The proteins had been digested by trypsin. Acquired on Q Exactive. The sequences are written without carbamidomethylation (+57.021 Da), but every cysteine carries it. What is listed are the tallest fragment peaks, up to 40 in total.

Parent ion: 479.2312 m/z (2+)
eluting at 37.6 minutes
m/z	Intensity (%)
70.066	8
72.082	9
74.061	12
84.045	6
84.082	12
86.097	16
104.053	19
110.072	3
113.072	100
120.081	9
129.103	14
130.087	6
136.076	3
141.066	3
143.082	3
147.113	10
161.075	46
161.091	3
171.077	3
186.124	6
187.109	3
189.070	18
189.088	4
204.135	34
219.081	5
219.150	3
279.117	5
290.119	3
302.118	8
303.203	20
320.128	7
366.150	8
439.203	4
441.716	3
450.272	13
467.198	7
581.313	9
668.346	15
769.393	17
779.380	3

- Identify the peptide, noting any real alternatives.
  GMTSMFVGK
Chance of being right: 99%

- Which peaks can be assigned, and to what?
  161.08 -> a2, 204.14 -> y2, 303.20 -> y3, 104.05 -> M immonium, 189.07 -> b2, 769.39 -> y7, 668.35 -> y6, 129.10 -> y1-H2O, 450.27 -> y4, 74.06 -> T immonium, 84.08 -> K-NH3 immonium, 147.11 -> y1, 581.31 -> y5, 120.08 -> F immonium, 72.08 -> V immonium, 302.12 -> int MTS-H2O, 366.15 -> int SMF, 320.13 -> int MTS, 467.20 -> int TSMF, 130.09 -> y1-NH3, 186.12 -> y2-H2O, 279.12 -> int MF, 219.08 -> int SM, 189.09 -> int TS, 171.08 -> int TS-H2O, 290.12 -> b3, 441.72 -> y8-H2O(2+), 187.11 -> y2-NH3, 161.09 -> int TS-CO